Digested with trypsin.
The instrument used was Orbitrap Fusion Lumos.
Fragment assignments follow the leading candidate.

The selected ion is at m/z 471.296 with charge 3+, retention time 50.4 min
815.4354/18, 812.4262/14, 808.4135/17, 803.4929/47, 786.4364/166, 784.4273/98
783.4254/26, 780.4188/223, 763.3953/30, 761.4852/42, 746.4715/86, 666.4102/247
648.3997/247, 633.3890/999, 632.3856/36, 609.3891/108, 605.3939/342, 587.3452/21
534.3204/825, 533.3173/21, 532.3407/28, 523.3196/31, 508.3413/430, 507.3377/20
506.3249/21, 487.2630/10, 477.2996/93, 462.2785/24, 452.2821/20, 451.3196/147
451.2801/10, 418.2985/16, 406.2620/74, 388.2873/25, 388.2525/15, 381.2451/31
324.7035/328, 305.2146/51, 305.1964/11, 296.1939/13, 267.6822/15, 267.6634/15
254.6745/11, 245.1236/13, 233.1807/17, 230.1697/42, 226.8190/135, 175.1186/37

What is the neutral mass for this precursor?
Taking the proton mass 1.00728 off the m/z and then multiplying by 3 gives 1410.866 Da.

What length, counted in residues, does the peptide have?
9 amino acid residues.

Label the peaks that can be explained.
  451.3196 y1 +K[+304.2071]
  508.3413 y2 +G
  254.6745 y2(2+)
  609.3891 y3 +T
  305.1964 y3(2+)
  666.4102 y4 +G
  406.2620 b1 +[+304.2071]-T
  477.2996 b2 +A
  534.3204 b3 +G
  633.3890 b4 +V
  746.4715 b5 +I
  803.4929 b6 +G
  296.1939 y3-H2O(2+)
  648.3997 y4-H2O
  324.7035 y4-H2O(2+)
  761.4852 y5-H2O
  381.2451 y5-H2O(2+)
  506.3249 a3
  605.3939 a4
  305.2146 whole tag

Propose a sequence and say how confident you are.
1. [+304.2071]-TAGVIGTGK[+304.2071], probability 99%

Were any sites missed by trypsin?
No site was missed.